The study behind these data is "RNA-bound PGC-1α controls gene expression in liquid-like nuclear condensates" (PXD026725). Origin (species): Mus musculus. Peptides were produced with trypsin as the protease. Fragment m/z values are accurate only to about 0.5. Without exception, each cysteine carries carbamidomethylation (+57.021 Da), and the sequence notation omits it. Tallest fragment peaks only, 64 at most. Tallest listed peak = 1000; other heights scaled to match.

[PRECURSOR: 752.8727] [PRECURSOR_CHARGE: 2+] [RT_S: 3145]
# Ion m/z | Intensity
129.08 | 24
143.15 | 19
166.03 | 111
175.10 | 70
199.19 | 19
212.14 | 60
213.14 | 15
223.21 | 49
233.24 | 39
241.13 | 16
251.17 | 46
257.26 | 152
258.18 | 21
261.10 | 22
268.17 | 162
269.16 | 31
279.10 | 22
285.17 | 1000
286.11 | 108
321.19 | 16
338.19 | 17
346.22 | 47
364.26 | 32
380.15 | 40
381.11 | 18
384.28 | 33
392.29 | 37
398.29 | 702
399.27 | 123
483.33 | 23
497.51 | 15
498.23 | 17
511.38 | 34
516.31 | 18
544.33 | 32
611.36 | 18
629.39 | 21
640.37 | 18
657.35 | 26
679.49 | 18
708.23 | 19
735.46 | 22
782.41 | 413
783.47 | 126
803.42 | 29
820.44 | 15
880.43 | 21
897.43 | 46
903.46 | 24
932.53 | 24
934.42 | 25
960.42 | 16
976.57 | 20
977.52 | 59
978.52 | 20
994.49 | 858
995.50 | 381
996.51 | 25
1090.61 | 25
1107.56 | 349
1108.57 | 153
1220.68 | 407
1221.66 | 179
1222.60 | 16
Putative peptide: FHIIPDGNCLYR - 99%
Modifications: only the fixed ones | Formula: C68H101N19O18S | Theoretical neutral mass: 1503.7293 Da | Intensity explained: 82% | Bond coverage: 8 of 11 | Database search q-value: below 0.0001 | Protein match: OTU domain-containing protein 1 (Otud1, Q9CUB6) | Protein's organism: Mus musculus | Precursor neutral mass: 1503.731 Da
Labelled peaks:
175.10 → y1
338.19 → y2
611.36 → y4
782.41 → y6
897.43 → y7
994.49 → y8
1107.56 → y9
1220.68 → y10
285.17 → b2
398.29 → b3
511.38 → b4
880.43 → y7-NH3
976.57 → y8-H2O
977.52 → y8-NH3
1090.61 → y9-NH3
268.17 → b2-NH3
380.15 → b3-H2O
257.26 → a2
483.33 → a4
399.27 → b3 iso1
783.47 → y6 iso1
978.52 → y8-NH3 iso1
995.50 → y8 iso1
1108.57 → y9 iso1
1221.66 → y10 iso1